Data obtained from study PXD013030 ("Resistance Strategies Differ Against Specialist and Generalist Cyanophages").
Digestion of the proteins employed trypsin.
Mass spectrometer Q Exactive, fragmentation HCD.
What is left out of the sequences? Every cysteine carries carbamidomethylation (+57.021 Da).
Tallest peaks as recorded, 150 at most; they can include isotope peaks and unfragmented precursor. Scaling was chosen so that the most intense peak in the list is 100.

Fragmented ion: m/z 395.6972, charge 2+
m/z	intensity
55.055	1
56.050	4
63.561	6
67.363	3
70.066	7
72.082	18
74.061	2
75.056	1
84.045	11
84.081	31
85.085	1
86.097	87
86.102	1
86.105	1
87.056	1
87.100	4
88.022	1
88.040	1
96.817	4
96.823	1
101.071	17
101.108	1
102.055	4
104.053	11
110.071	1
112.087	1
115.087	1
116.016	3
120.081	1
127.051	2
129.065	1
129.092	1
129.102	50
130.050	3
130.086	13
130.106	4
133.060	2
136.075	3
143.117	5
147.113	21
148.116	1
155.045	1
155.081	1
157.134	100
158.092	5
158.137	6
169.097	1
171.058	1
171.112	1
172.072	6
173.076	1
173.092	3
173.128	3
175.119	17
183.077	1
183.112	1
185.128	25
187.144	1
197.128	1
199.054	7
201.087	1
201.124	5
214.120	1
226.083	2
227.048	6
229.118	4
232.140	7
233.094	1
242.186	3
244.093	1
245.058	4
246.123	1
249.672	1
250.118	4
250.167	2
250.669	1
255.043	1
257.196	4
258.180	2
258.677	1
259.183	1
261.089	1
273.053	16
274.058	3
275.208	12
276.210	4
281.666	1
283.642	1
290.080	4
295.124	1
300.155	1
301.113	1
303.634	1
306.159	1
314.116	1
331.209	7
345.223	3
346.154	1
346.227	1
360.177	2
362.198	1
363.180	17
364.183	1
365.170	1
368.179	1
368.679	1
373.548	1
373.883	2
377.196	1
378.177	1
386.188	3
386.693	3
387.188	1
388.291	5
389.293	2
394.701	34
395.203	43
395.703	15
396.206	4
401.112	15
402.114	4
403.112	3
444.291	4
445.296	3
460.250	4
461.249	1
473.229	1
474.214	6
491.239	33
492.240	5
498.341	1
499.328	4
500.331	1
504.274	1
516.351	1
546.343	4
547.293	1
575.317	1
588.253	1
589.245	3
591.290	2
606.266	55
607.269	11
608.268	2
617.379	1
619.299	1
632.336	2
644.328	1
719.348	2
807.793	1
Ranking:
1. ALDQGMR 0.99
Chemical formula: C31H55N11O11S
Theoretical neutral mass: 789.3803 Da
Intensity explained: 47%
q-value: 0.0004
Neutral mass: 789.380 Da
Residues the ladder does not order: none
Assignments:
157.134	a2
86.097	L/I immonium
606.266	y5
491.239	y4
185.128	b2
175.119	y1
101.071	Q immonium
363.180	y3
607.269	y5 M+1
104.053	M immonium
84.045	Q-17 immonium
474.214	y4-17
158.137	a2 M+1
492.240	y4 M+1
201.124	int LD-28
158.092	y1-17
229.118	int LD
386.693	parent-18^2
589.245	y5-17
360.177	y6^2
719.348	y6
608.268	y5 M+2
112.087	R-17 immonium
364.183	y3 M+1
306.159	y2
244.093	int DQ
588.253	y5-18
346.154	y3-17
300.155	b3
88.040	D immonium
473.229	y4-18
246.123	y4^2
301.113	int DQG
295.124	y5-17^2
303.634	y5^2